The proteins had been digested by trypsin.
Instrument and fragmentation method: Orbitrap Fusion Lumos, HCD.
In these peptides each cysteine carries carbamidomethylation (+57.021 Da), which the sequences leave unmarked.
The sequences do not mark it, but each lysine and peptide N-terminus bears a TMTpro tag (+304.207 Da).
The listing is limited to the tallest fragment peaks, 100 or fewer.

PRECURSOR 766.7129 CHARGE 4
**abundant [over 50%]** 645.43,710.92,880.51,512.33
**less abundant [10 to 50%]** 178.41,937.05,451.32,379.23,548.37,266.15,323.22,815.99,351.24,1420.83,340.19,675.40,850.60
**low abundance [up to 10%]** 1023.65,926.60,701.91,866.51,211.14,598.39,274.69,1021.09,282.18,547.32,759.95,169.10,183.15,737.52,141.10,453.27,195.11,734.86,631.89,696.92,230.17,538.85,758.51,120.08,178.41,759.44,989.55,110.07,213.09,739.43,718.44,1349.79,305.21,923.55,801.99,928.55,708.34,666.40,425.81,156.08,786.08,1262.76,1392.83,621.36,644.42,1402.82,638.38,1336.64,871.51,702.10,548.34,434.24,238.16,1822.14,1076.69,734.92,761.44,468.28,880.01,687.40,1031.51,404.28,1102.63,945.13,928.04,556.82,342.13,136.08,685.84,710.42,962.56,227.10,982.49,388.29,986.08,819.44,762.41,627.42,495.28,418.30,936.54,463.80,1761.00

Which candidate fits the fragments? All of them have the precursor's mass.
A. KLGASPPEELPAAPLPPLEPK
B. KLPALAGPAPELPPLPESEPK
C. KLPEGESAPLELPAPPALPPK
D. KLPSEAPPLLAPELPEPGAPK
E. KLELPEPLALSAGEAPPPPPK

C, KLPEGESAPLELPAPPALPPK.

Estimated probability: 0.99
Peak identities:
internal-AP-CO: 141.10
internal-AP: 169.10
internal-LP-CO: 183.15
internal-PP: 195.11
internal-LP: 211.14
internal-PE: 227.10
internal-PAP: 266.15
y2++: 274.69
internal-APL: 282.18
whole tag: 305.21
y3++: 323.22
internal-LPE: 340.19
internal-LPAP: 379.23
b2++: 425.81
internal-PAPPA: 434.24
y1: 451.32
internal-PLEL: 453.27
y6++: 463.80
y7++: 512.33
b4++: 538.85
internal-PAPPAL: 547.32
y2: 548.37
internal-PLELPA: 621.36
y3-H2O: 627.42
b6++: 631.89
y3: 645.43
b7-H2O++: 666.40
b7++: 675.40
b8-H2O++: 701.91
b8++: 710.92
b1: 737.52
y4: 758.51
b9++: 759.44
b9++ M+1: 759.95
b10++: 815.99
b2: 850.60
b11-H2O++: 871.51
b11++: 880.51
y6: 926.60
b12-H2O++: 928.04
b12-NH3++: 928.55
b12++: 937.05
b14++: 1021.09
y7: 1023.65
b4: 1076.69
b6: 1262.76
b7: 1349.79
a8: 1392.83
b8-H2O: 1402.82
b8: 1420.83